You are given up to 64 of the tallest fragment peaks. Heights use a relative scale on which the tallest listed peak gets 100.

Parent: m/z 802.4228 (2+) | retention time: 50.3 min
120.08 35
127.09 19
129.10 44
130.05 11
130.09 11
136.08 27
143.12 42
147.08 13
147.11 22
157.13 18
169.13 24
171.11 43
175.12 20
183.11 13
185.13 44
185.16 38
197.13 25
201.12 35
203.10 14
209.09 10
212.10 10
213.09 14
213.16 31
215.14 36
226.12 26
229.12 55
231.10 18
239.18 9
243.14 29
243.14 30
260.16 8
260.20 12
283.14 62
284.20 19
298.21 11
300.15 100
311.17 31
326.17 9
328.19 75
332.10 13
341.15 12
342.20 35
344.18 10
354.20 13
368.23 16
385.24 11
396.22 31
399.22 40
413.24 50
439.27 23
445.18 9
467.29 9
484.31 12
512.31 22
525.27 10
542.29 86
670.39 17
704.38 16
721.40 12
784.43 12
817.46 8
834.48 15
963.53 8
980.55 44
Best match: IETELSNIC[+57.0215]NGILK
Confidence: 90%
Close rivals: -
Chemical formula: C68H118N18O24S; Theoretical neutral mass: 1602.8287 Da; Mass error: +1.5 ppm; Observed mass: 1602.831 Da; Stretches of unproven order: I1-E2, E4-N7, C9-I12
Explained peaks: 129.10 is y1-H2O, 130.09 is y1-NH3, 147.11 is y1, 215.14 is a2, 243.14 is b2, 260.20 is y2, 326.17 is b3-H2O, 344.18 is b3, 704.38 is y6, 817.46 is y7

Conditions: Proteins were proteolysed with trypsin. Ions fragmented via HCD.